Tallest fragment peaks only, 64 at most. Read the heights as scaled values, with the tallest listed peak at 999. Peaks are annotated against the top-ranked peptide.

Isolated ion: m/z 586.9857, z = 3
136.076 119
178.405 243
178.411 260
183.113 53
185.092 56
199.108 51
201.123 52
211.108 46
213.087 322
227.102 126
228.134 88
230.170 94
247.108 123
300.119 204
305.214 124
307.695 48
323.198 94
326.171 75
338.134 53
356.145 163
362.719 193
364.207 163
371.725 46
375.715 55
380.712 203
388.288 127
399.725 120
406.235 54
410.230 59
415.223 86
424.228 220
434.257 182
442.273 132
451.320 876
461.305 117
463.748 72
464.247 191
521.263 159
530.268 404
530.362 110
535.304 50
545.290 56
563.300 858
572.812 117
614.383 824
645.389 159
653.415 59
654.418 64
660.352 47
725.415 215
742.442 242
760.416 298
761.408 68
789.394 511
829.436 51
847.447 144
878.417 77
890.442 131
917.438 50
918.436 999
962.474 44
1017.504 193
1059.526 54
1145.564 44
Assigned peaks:
| m/z | ion |
|---|---|
| 451.32 | y1 |
| 614.38 | y2 |
| 307.70 | y2++ |
| 742.44 | y3 |
| 371.73 | y3++ |
| 434.26 | b1 |
| 563.30 | b2 |
| 660.35 | b3 |
| 789.39 | b4 |
| 918.44 | b5 |
| 1017.50 | b6 |
| 1145.56 | b7 |
| 725.42 | y3-NH3 |
| 545.29 | b2-H2O |
| 535.30 | a2 |
| 890.44 | a5 |
| 199.11 | internal EP-CO |
| 227.10 | internal EP |
| 228.13 | internal VQ |
| 338.13 | internal EPE-H2O |
| 356.15 | internal EPE |
| 136.08 | imm Y |
| 305.21 | whole tag |
Match: (+304.21)-EEPEEVQYK(+304.21) - confident, 99%
Chemical formula: C66[13C]14H125N13[15N]4O26 | Theoretical neutral mass: 1757.9333 Da | Share of listed intensity explained: 53% | Bonds covered: 8 of 8 | Measured neutral mass: 1757.935 Da

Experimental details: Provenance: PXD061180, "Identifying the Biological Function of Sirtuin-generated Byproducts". The sample is from Homo sapiens. Conditions of this sample: strain: HCT116; material: cell lysate; extract: soluble fraction after 48-58 °C heat gradient; multiplexed treatments: water control, O-acetyl-ADP-ribose, ADP-ribose, nicotinamide, NAD, AMP (1 mM each). Proteolysis: trypsin. Instrument: Orbitrap Fusion Lumos (fragmentation by HCD).